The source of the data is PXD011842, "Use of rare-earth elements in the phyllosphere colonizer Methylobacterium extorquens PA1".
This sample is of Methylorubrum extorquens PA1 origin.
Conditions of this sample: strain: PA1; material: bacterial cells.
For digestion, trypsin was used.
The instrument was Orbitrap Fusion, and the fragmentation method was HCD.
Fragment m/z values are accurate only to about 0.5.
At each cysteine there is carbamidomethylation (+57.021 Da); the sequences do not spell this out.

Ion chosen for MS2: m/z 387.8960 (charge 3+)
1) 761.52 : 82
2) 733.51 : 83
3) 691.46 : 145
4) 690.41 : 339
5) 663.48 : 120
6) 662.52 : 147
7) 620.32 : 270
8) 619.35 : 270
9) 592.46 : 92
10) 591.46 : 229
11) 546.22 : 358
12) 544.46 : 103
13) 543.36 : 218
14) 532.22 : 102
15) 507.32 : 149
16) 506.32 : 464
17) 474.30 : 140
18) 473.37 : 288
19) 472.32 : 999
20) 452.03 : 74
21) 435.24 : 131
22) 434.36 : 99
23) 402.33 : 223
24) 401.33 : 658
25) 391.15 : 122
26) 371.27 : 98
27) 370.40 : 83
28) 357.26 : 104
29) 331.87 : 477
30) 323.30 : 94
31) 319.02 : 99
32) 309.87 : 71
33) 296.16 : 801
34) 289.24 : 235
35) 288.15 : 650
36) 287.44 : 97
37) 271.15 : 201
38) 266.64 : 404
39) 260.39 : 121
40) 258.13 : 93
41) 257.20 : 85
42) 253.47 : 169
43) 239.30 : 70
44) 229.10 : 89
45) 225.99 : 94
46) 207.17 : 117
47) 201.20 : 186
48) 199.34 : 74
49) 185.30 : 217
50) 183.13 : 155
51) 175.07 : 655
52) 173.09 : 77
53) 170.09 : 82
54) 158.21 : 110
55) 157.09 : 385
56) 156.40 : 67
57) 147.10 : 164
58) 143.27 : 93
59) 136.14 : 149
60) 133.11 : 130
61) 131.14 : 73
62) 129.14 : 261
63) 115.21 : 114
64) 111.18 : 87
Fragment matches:
y1 175.07
y2 288.15
y3 401.33
y3++ 201.20
y4 472.32
y5 543.36
y8+++ 309.87
y9++ 546.22
b3 391.15
b4 506.32
b5 619.35
b6 690.41
y1-H2O 157.09
y2-NH3 271.15
a2 207.17
immonium Y 136.14
y3 iso1 402.33
y4 iso1 473.37
b4 iso1 507.32
y5 iso1 544.46
b6 iso1 691.46
What it could be:
* AYRDLAALLR, probability 0.99
Modified residues: none
Monoisotopic mass: 1160.6666 Da
Precursor mass error: -0.4 ppm
Explained intensity: 51%
Observed mass: 1160.666 Da
Residues whose order the peaks leave open: none